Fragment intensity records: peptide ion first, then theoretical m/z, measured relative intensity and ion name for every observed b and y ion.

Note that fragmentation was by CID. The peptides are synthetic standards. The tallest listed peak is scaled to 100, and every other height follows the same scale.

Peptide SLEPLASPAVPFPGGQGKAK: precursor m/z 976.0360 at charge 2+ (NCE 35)
403.266=2 "y4"
427.219=1 "b4"
531.325=1 "y5"
540.303=4 "b5"
578.827=3 "y12²⁺"
588.346=1 "y6"
611.340=12 "b6"
627.354=5 "y13²⁺"
645.368=3 "y7"
670.870=5 "y14²⁺"
698.372=21 "b7"
706.388=6 "y15²⁺"
742.421=45 "y8"
762.930=1 "y16²⁺"
795.425=1 "b8"
811.457=58 "y17²⁺"
866.462=12 "b9"
867.465=8 "b18²⁺"
875.978=13 "y18²⁺"
889.489=4 "y9"
902.983=2 "b19²⁺"
932.520=2 "y19²⁺"
965.530=18 "b10"
986.542=100 "y10"
1085.610=12 "y11"
1156.647=5 "y12"
1209.651=11 "b12"
1253.700=100 "y13"
1340.732=49 "y14"
1363.726=1 "b14"
1411.769=11 "y15"
1524.853=1 "y16"
1548.806=1 "b16"
1621.906=4 "y17"

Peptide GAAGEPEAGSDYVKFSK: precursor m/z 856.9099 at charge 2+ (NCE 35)
381.213=7 "y3"
386.167=5 "b5"
509.308=7 "y4"
551.282=1 "y10²⁺"
608.377=3 "y5"
612.262=4 "b7"
664.330=80 "y12²⁺"
683.299=6 "b8"
728.851=3 "y13²⁺"
740.321=3 "b9"
757.362=16 "y14²⁺"
771.440=13 "y6"
783.857=3 "b16²⁺"
792.881=21 "y15²⁺"
827.353=2 "b10"
828.399=4 "y16²⁺"
886.467=4 "y7"
942.380=7 "b11"
973.499=5 "y8"
1030.520=23 "y9"
1101.557=16 "y10"
1105.443=2 "b12"
1204.512=8 "b13"
1230.600=4 "y11"
1327.653=100 "y12"
1332.607=5 "b14"
1479.675=4 "b15"
1566.707=3 "b16"

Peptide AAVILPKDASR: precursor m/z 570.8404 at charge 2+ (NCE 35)
175.119=1 "y1"
242.150=14 "b3"
333.188=12 "y3"
337.185=8 "y6²⁺"
355.234=19 "b4"
393.727=8 "y7²⁺"
440.269=7 "b9²⁺"
448.215=4 "y4"
450.269=13 "y8²⁺"
468.318=8 "b5"
499.803=21 "y9²⁺"
535.322=4 "y10²⁺"
576.310=2 "y5"
673.363=100 "y6"
786.447=35 "y7"
808.493=11 "b8"
899.531=13 "y8"
998.599=1 "y9"